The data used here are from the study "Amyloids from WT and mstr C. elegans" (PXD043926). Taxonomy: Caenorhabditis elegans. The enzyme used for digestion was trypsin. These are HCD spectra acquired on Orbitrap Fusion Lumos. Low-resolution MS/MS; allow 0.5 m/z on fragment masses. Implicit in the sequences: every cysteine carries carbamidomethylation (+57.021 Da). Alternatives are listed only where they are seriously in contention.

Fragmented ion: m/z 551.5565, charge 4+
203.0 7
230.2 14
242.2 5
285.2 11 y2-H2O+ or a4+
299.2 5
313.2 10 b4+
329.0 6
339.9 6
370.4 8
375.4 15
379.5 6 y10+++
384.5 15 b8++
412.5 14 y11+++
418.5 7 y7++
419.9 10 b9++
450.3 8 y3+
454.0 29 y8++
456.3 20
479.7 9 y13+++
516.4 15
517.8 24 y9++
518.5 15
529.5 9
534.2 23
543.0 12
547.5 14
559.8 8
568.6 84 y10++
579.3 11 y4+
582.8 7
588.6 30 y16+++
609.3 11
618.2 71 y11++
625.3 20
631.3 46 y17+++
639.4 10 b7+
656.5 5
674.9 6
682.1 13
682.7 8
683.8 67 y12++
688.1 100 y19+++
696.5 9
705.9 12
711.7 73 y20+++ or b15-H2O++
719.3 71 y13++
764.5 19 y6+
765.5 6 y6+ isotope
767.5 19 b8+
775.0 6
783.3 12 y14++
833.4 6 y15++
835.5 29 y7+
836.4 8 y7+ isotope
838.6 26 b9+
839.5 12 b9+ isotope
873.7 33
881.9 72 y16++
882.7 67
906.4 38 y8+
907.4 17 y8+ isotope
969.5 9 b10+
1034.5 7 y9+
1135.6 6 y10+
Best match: AAGLKPTQAMVTKAAGQEFKR (0.99)
Modifications: none
Chemical formula: C96H163N29O28S
Monoisotopic mass: 2202.1943 Da
Share of listed intensity explained: 72%
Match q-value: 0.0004
Measured neutral mass: 2202.197 Da
Residues whose order the peaks leave open: G3-L4, G16-Q17, F19-R21